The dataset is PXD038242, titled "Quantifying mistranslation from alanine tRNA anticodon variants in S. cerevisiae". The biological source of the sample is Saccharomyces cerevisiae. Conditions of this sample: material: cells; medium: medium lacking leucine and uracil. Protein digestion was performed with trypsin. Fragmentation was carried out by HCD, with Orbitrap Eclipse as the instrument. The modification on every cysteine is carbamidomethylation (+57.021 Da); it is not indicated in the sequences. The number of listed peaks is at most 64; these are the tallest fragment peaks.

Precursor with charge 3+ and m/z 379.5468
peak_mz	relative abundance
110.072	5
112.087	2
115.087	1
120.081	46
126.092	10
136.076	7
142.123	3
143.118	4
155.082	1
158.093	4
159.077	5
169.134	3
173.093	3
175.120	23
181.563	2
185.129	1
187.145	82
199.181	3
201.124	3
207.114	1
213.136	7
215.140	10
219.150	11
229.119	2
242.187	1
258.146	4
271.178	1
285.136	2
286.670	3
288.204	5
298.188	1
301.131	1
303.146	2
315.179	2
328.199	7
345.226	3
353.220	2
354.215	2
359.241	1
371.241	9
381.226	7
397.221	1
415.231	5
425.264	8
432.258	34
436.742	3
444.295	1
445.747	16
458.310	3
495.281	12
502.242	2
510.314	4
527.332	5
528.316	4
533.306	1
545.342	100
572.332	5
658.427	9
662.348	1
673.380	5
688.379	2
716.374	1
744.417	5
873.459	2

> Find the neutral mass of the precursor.
Taking the proton mass 1.00728 off the m/z and then multiplying by 3 gives 1135.619 Da.

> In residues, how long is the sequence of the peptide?
The peptide is 9 residues long.

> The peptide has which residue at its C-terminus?
Arginine, i.e. R.

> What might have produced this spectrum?
FVEAYRPVR
Posterior probability: 0.99
Other contenders: none close

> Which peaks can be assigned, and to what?
112.087 Imm-R-NH3
120.081 Imm-F
136.076 Imm-Y
158.093 y1-NH3
175.120 y1
219.150 a2
354.215 y3-NH3
371.241 y3
381.226 y6++
436.742 y7-H2O++
445.747 y7++
495.281 y8++
510.314 y4-NH3
673.380 y5-NH3
744.417 y6-NH3
873.459 y7-NH3